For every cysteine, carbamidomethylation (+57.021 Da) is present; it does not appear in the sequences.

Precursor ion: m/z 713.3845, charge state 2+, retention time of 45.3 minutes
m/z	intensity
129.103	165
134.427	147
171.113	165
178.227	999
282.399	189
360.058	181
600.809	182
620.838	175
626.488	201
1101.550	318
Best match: KPVELYVYSEAK
Certainty: toss-up, 60%
Observed mass: 1424.754 Da
Peaks accounted for: 1101.550 -> y9 | 600.809 -> y10++ | 129.103 -> y1-H2O

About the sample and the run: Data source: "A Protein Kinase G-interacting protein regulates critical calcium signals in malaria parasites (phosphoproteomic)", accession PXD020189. Source organism: Plasmodium berghei ANKA. Sample details: strain: ANKA. The proteins had been digested by trypsin. Instrument: Orbitrap Fusion Lumos.